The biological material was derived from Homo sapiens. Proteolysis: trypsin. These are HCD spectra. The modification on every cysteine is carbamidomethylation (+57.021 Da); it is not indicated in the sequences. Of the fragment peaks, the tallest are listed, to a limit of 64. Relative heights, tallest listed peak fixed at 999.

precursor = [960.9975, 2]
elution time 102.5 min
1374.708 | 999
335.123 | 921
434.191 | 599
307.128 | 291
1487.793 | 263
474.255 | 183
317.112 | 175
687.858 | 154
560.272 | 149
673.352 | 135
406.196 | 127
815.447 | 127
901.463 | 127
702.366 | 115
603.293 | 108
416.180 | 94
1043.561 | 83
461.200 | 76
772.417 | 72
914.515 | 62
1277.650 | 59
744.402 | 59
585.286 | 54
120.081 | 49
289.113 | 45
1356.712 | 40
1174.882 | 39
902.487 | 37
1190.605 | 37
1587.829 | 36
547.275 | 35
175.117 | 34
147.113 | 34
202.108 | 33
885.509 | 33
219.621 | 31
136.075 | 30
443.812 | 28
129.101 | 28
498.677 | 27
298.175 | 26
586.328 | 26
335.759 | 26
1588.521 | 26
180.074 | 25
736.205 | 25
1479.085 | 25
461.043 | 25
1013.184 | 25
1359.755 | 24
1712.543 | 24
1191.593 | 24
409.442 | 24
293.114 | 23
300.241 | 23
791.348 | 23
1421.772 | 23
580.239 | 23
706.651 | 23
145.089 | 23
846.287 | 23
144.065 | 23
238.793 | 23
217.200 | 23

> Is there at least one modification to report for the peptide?
Yes, specifically acetylation on the N-terminus.

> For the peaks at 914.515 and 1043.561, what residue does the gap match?
The difference is 129.046, which corresponds to glutamate (E), residue mass 129.043.

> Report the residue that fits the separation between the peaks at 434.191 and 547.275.
The separation is 113.084, consistent with leucine or isoleucine (L/I) at residue mass 113.084.

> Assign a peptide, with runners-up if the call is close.
[Acetyl]-EYVLPSFEVIVEPTEK
Confidence in the match: 99%
Alternative assignments: -

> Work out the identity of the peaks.
Imm-F = 120.08, y1-H2O = 129.10, Imm-Y = 136.08, a1 = 144.07, y1 = 147.11, int LPS = 298.18, a2 = 307.13, b2-H2O = 317.11, b2 = 335.12, a3 = 406.20, b3-H2O = 416.18, b3 = 434.19, int PSFE = 461.20, y4 = 474.26, b4 = 547.28, int PSFEV = 560.27, y5-H2O = 585.29, y5 = 603.29, int PSFEVI = 673.35, y12++ = 687.86, y6 = 702.37, y13++ = 744.40, y7 = 815.45, y8 = 914.52, y9 = 1043.56, y11 = 1277.65, y12-H2O = 1356.71, y12 = 1374.71, y13 = 1487.79

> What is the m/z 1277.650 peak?
m/z 1277.650 corresponds to y11, i.e. the last 11 residues (SFEVIVEPTEK), charge 1+.

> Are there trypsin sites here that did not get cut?
None were missed.

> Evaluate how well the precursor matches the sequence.
Theory gives m/z 960.9957; the error is then +1.9 ppm.